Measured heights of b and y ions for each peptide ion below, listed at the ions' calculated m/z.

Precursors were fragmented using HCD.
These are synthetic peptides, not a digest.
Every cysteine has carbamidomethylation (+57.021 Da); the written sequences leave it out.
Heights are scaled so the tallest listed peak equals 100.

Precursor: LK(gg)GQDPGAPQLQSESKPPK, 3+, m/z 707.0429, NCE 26
171.11 : 3 = y3++
244.17 : 3 = y2
341.22 : 23 = y3
356.23 : 19 = b2
405.71 : 3 = b7++
413.25 : 3 = b3
441.23 : 4 = b8++
450.74 : 2 = y8++
469.31 : 1 = y4
507.28 : 3 = y9++
541.31 : 4 = b4
553.78 : 6 = b10++
556.35 : 4 = y5
610.33 : 7 = b11++
619.84 : 83 = y11++
655.36 : 6 = y12++
656.34 : 24 = b5
674.35 : 4 = b12++
683.87 : 2 = y13++
685.39 : 4 = y6
717.87 : 2 = b13++
732.40 : 74 = y14++
772.42 : 16 = y7
789.91 : 10 = y15++
810.41 : 8 = b7
853.94 : 3 = y16++
881.45 : 52 = b8
882.45 : 100 = y17++
889.96 : 3 = b16++
900.48 : 16 = y8
938.48 : 2 = b17++
1003.52 : 3 = y18++
1013.56 : 10 = y9
1106.56 : 4 = b10
1141.62 : 3 = y10
1219.64 : 2 = b11
1238.67 : 14 = y11

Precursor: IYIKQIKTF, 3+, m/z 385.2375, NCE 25
166.09 : 9 = y1
267.13 : 19 = y2
277.15 : 15 = b2
382.74 : 27 = y6++
395.23 : 9 = y3
439.28 : 47 = y7++
508.31 : 7 = y4
520.81 : 100 = y8++
636.37 : 14 = y5
646.39 : 8 = b5
764.47 : 23 = y6
877.55 : 2 = y7

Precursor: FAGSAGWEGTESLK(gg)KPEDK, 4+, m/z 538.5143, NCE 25
147.11 : 4 = y1
219.11 : 7 = b2
262.14 : 2 = y2
276.13 : 3 = b3
363.17 : 2 = b4
429.74 : 2 = y6++
430.23 : 1 = y10+++
434.20 : 2 = b5
488.24 : 6 = y4
491.22 : 9 = b6
529.80 : 11 = y8++
554.28 : 5 = y13+++
594.32 : 8 = y9++
625.97 : 1 = y16+++
630.64 : 1 = b17+++
644.84 : 10 = y10++
673.35 : 100 = y11++
677.30 : 12 = b7
737.87 : 53 = y12++
830.91 : 4 = y13++
858.47 : 4 = y6
859.42 : 6 = y14++
894.94 : 2 = y15++

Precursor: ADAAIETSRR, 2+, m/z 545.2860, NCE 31
175.12 : 13 = y1
187.07 : 4 = b2
258.11 : 13 = b3
329.15 : 10 = b4
381.22 : 5 = y6++
416.74 : 3 = y7++
452.25 : 100 = y8++
509.77 : 5 = y9++
519.30 : 6 = y4
648.34 : 6 = y5
761.43 : 2 = y6
915.45 : 5 = b9

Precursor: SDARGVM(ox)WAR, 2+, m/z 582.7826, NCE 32
175.12 : 12 = y1
203.07 : 3 = b2
246.16 : 1 = y2
367.17 : 1 = b7++
430.20 : 4 = b4
432.24 : 3 = y3
481.75 : 100 = y8++
579.27 : 1 = y4
586.29 : 3 = b6
733.33 : 4 = b7
735.36 : 5 = y6
919.41 : 3 = b8
990.45 : 3 = b9